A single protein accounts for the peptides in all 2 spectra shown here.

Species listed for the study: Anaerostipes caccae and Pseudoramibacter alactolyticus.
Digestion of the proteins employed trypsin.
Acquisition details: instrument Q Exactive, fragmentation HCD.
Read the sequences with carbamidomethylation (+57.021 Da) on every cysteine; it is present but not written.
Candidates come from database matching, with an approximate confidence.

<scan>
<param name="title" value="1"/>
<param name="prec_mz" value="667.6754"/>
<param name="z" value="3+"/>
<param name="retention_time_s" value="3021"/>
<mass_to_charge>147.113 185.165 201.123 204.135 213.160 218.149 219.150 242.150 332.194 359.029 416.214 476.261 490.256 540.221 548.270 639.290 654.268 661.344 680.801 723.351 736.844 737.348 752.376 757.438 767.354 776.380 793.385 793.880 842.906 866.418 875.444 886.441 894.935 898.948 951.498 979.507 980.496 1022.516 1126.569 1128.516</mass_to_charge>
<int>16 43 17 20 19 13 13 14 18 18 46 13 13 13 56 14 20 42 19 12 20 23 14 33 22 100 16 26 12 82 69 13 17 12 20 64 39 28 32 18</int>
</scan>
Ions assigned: 776.380: y(7) | 866.418: b(7) | 875.444: y(8) | 979.507: b(8) | 548.270: y(5) | 185.165: a(2) | 661.344: y(6) | 1126.569: b(9) | 1022.516: y(9) | 213.160: b(2) | 332.194: y(3) | 201.123: y(2)-NH3 | 894.935: y(15)(2+) | 147.113: y(1) | 639.290: b(5) | 752.376: b(6) | 540.221: LCEH internal | 490.256: b(8)(2+) | 218.149: y(2)
First choice: VLCEHLNLFVDLSENAK
Assignment confidence: high

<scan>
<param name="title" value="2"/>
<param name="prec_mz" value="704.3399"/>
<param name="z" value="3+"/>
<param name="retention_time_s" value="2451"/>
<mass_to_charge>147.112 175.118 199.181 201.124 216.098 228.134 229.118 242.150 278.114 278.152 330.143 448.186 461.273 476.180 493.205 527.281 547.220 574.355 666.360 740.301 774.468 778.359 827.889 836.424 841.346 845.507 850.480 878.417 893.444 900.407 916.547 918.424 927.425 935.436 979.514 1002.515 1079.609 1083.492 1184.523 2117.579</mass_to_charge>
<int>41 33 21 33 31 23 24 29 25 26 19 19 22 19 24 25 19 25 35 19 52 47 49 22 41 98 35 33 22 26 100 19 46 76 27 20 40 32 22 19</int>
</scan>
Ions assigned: 935.436: y(16)(2+) | 827.889: y(14)(2+) | 778.359: y(13)(2+) | 147.112: y(1) | 841.346: y(7) | 878.417: y(15)(2+) | 1083.492: y(9) | 242.150: b(3) | 278.152: y(2) | 1184.523: y(10) | 740.301: y(6)
First choice: AGINTVEELTNKTSEDMMK
Assignment confidence: high
Looks chimeric with: TGGNYAASILSQVK (2+), giving 216.098: b(3) | 330.143: b(4) | 461.273: y(4) | 493.205: b(5) | 574.355: y(5) | 845.507: y(8) | 916.547: y(9) | 1079.609: y(10)

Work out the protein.
DNA-directed RNA polymerase subunit alpha (rpoA, B0MGW4, Anaerostipes caccae).

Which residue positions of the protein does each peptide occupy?
VLCEHLNLFVDLSENAK (219-235), AGINTVEELTNKTSEDMMK (272-290).

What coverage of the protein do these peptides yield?
They account for 36 of the protein's 318 residues (11%).